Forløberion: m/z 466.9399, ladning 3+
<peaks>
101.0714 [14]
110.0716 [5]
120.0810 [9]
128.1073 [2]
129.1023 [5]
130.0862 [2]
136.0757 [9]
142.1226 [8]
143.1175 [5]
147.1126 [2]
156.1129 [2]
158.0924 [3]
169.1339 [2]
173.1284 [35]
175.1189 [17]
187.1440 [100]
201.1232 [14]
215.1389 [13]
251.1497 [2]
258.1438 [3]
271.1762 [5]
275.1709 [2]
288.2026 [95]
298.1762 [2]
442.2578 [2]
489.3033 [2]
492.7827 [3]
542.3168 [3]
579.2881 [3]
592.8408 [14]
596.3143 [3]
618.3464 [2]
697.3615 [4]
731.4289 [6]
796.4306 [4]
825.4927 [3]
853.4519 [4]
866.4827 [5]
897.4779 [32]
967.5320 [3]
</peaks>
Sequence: TITVTPNRIDLR (confident, 99%)
Modified residues: none
Elemental formula: C60H107N19O19
Mass error: -0.9 ppm
Explained intensity: 69%
Bonds covered: 6 of 11
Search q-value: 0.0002
Precursor neutral mass: 1397.798 Da
Order taken from the database: T1-I2, T5-R8, I9-D10
Marked peaks:
- y(1)+ +R, 175.1189
- y(2)+ +L, 288.2026
- y(8)++, 492.7827
- y(9)++ +V, 542.3168
- y(10)++ +T, 592.8408
- b(2)+ +TI, 215.1389
- b(8)++, 442.2578
- y(1)-NH3+, 158.0924
- y(2)-NH3+, 271.1762
- y(8)-NH3+, 967.5320
- b(3)-H2O+, 298.1762
- a(2)+, 187.1440
- internal-TV-CO, 173.1284
- internal-TV, 201.1232
- internal-PNRID, 596.3143

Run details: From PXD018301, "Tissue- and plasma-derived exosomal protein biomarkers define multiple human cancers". The study's record names Homo sapiens and Mus musculus. The sample: strain: Pan02 (pancreatic cancer cell line); material: exosomes from cell culture supernatant; extract: sequential ultracentrifugation, tryptic digest. The digestion used trypsin. Fragmentation mode: HCD.